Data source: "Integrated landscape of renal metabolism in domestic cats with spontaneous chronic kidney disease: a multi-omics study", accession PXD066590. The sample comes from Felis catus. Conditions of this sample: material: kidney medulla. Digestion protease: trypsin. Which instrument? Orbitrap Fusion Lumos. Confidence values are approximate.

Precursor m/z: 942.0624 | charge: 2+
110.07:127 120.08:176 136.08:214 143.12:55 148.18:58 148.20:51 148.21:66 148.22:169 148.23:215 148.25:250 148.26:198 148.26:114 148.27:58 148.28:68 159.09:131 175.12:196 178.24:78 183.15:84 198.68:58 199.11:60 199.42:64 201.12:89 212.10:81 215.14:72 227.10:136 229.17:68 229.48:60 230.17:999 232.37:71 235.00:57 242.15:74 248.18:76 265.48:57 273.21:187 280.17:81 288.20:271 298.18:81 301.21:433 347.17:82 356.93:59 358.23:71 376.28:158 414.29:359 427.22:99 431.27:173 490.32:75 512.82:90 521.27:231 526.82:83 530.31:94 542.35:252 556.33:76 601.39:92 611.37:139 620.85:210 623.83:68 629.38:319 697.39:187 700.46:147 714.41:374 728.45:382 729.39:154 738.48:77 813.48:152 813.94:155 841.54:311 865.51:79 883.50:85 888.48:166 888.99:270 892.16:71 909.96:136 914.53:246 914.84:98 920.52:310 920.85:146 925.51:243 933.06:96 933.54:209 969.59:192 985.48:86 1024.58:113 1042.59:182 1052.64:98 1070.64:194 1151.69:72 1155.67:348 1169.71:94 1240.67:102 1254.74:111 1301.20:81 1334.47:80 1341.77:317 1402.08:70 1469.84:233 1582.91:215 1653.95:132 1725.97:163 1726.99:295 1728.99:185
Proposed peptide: [TMT6plex]-ALQSVLQTVPLSELR
Match probability: 0.99
PTMs: a TMT 6/10/11-plex tag on the N-terminus
Chemical formula: C81[13C]4H148N21[15N]O25
Theoretical neutral mass: 1882.1091 Da
Precursor mass error: +0.6 ppm
Intensity explained: 51%
Protein: 26S proteasome non-ATPase regulatory subunit 5 (PSMD5, A0ABI7X074)
Position in protein: 24-38
Neutral mass: 1882.110 Da
Order taken from the database: P10-E13
Peak identities:
y1: 175.12
y2: 288.20
y6: 714.41
y7: 813.48
y8: 914.53
y9: 1042.59
y10: 1155.67
y11: 1254.74
y12: 1341.77
y13: 1469.84
y14: 1582.91
b1: 301.21
b2: 414.29
b3: 542.35
b4: 629.38
b5: 728.45
b6: 841.54
b7: 969.59
b8: 1070.64
b9: 1169.71
y6-NH3: 697.39
y9-H2O: 1024.58
b4-H2O: 611.37
b8-H2O: 1052.64
b9-H2O: 1151.69
a1: 273.21
a4: 601.39
a5: 700.46
precursor-H2O(2+): 933.06
precursor-NH3(2+): 933.54
int. TV: 201.12
int. LQ: 242.15
int. TVP-H2O: 280.17
int. TVP: 298.18
int. PLSE: 427.22
intact tag: 230.17